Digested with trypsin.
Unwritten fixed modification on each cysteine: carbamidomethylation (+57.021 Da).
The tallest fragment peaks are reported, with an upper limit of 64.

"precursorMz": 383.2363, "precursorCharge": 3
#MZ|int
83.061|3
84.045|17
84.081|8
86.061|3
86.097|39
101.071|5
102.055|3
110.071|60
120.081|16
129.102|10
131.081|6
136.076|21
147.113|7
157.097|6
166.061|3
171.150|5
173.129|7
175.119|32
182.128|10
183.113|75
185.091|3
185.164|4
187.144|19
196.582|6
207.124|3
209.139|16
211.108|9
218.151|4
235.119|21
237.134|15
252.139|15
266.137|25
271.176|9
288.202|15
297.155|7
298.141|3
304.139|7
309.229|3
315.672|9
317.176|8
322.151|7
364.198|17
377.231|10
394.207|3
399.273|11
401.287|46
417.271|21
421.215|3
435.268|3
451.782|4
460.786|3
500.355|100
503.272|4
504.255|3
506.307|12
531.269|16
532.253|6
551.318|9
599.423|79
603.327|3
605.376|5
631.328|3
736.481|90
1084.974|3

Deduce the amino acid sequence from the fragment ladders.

In neutral form, the 3+ precursor at m/z 383.2363 has a mass of 1146.687 Da.

y ions: C-terminus first, starting mass water plus a proton (19.018):
y1 175.119: +156.101 = R
y2 288.202: +113.083 = L/I
y3 401.287: +113.085 = L/I
y4 500.355: +99.068 = V
y5 599.423: +99.068 = V
y6 736.481: +137.058 = H
What remains between the final y ion and the whole peptide (MH+)? 411.21 = a stretch that the mass alone does not identify

Together the steps give (411.21 Da)HVVLLR, with each open stretch written as its mass. Each L may be isoleucine.

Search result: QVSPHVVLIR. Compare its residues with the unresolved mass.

QVSP accounts for the 411.21 gap (calc. 411.212).
Peptide mass: 1146.687 Da (calculated).

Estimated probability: 0.99
Interpreted peaks: 175.119: y1; 288.202: y2; 401.287: y3; 500.355: y4; 599.423: y5; 736.481: y6; 417.271: y7++; 460.786: y8++; 271.176: y2-NH3; 451.782: y8-H2O++; 211.108: b2-NH3; 297.155: b3-H2O; 298.141: b3-NH3; 394.207: b4-H2O; 531.269: b5-H2O; 532.253: b5-NH3; 266.137: b5-H2O++; 315.672: b6-H2O++; 101.071: a1; 377.231: precursor-H2O+++; 157.097: int. SP-CO; 185.091: int. SP; 207.124: int. PH-CO; 209.139: int. HV-CO; 235.119: int. PH; 237.134: int. HV; 304.139: int. SPH-H2O; 322.151: int. SPH; 84.045: Q-NH3 immonium; 86.097: L/I immonium; 110.071: H immonium